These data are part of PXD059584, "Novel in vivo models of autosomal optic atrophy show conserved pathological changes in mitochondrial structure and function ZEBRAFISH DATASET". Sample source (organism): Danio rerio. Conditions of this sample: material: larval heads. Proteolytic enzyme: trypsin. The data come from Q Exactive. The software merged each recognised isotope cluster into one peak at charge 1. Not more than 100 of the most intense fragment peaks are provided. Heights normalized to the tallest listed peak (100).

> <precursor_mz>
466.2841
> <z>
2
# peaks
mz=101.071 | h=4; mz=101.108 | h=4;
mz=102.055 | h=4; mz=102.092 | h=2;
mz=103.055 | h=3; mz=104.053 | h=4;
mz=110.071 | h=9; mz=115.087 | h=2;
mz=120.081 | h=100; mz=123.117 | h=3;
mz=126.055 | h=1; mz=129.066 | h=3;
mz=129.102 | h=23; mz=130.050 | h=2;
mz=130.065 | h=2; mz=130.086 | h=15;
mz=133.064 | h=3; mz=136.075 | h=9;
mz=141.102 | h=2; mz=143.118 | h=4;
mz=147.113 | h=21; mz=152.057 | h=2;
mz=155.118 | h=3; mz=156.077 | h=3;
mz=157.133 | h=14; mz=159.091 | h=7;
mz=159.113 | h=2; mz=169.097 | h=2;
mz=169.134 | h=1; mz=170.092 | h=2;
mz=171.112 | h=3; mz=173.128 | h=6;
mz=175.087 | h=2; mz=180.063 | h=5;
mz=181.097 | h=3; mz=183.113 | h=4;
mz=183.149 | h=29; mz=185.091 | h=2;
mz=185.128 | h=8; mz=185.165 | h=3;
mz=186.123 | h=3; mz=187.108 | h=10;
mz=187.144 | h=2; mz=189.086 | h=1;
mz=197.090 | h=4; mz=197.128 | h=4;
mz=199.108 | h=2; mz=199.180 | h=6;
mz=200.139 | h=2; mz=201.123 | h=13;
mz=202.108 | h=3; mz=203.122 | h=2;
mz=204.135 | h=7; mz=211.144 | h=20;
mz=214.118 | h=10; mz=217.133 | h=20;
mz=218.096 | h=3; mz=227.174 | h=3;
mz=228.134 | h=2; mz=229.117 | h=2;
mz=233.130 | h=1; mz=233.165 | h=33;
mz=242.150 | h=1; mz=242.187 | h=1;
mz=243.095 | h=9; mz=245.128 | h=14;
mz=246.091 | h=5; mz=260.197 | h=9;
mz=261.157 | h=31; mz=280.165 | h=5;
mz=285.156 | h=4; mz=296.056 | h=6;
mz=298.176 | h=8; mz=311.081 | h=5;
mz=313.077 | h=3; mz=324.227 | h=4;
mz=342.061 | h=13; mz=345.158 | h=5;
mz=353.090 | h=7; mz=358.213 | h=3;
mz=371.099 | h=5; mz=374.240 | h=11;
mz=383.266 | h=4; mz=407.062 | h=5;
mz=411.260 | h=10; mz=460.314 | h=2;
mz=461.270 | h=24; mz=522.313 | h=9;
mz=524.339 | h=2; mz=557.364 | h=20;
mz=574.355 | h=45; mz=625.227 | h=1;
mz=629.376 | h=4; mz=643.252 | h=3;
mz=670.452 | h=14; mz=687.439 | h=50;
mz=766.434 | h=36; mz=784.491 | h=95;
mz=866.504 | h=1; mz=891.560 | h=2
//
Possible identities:
* FPLLSLGGK (confidence 99%)
Molecular formula: C45H74N10O11; Theoretical neutral mass: 930.5539 Da; Precursor error: -0.2 ppm; Share of listed intensity explained: 61%; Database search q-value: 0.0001; Source protein: Signal-induced proliferation-associated protein 1 isoform X1 (sipa1, A0AB32TSY8); Organism: Danio rerio; Measured neutral mass: 930.554 Da; Residues the ladder does not order: none
Labelled peaks:
ion	m/z
imm. K	101.108
imm. F	120.081
y1-H2O	129.102
y1-NH3	130.086
internal LG-CO	143.118
y1	147.113
internal LG	171.112
internal LS-CO	173.128
internal LS-H2O	183.113
internal PL-CO	183.149
y2-H2O	186.123
y2-NH3	187.108
internal LL-CO	199.180
internal LS	201.123
y2	204.135
internal PL	211.144
a2	217.133
internal LL	227.174
internal LGG	228.134
b2	245.128
y3	261.157
internal PLL	324.227
b3	358.213
y4	374.240
internal PLLS	411.260
y5	461.270
y6	574.355
y7	687.439
y8	784.491